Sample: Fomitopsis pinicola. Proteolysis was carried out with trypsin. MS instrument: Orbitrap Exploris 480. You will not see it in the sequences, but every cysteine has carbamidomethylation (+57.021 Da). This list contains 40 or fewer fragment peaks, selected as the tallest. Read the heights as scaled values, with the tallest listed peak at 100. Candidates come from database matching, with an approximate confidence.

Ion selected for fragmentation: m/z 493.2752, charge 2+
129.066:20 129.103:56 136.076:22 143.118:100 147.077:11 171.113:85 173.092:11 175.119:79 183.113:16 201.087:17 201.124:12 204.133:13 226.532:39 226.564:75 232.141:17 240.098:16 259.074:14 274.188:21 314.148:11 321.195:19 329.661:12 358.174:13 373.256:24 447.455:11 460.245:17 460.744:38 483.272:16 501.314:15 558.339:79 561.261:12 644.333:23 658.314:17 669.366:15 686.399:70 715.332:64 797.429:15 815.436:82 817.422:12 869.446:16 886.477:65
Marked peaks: y(1) 175.119; y(2) 274.188; y(3) 373.256; y(4) 501.314; y(5) 558.339; y(6) 686.399; y(7) 815.436; y(8) 886.477; b(2) 171.113; y(6)-NH3 669.366; y(7)-H2O 797.429; y(8)-NH3 869.446; a(2) 143.118; internal AE-CO 173.092; internal AE 201.087; internal QGQ 314.148
Assignment: VAEQGQVVR (confidence 0.99)
Monoisotopic mass: 984.5352 Da
Precursor error: +0.6 ppm
Intensity explained: 56%
Backbone bonds with an ion: 8 of 8
Precursor neutral mass: 984.536 Da